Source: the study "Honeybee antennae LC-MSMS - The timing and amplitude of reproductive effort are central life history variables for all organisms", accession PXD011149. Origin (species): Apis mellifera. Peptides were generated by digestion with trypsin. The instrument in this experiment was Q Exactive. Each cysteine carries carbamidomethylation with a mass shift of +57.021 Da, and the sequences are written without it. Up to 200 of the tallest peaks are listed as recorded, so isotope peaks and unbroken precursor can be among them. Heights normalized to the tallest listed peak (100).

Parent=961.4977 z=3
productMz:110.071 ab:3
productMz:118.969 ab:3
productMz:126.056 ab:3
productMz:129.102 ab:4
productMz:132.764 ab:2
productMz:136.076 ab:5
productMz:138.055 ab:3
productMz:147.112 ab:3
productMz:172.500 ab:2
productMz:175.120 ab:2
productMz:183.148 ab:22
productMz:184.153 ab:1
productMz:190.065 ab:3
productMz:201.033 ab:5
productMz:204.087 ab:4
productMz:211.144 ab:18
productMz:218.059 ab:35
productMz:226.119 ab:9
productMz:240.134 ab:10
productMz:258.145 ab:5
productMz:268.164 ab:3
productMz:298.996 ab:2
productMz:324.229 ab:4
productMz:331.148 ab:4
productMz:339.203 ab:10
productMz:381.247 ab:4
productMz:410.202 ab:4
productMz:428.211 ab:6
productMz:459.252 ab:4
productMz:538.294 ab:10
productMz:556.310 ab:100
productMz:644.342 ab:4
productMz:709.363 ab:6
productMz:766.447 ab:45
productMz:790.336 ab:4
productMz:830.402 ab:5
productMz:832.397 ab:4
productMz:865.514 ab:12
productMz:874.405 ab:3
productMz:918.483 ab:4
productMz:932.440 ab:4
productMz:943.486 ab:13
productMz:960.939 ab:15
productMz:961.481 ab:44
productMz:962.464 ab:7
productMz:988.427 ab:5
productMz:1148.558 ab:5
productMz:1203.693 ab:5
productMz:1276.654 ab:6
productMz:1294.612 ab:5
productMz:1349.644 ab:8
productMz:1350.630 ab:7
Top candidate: GCIPLGSGVDGTHNLSNPQLVPLPPQSK
Probability correct: 90%
Other contenders: -
Modifications: only the fixed ones; Error: -1.5 ppm; Source protein: Microtubule-associated protein RP/EB family member 1 isoform X2 (LOC411371, A0A7M7GSF4); Observed mass: 2881.471 Da; Residues whose order the peaks leave open: G1-C2, P4-N17, P18-L20, P22-L23, P25-S27
Peak annotations:
y1 147.112
y4 459.252
y5 556.310
y7 766.447
y8 865.514
y11 1203.693
y25(2+) 1276.654
b2 218.059
b3 331.148
y1-18 129.102
y5-18 538.294
a2 190.065
int(IP-28) 183.148
int(IP) 211.144
int(PQ) 226.119
int(LGS-18) 240.134
int(LGS) 258.145
int(PLG) 268.164
int(IPL) 324.229
int(PQL) 339.203
int(IPLG) 381.247
int(PPQS) 410.202
H immonium 110.071
int(IP-28) iso1 184.153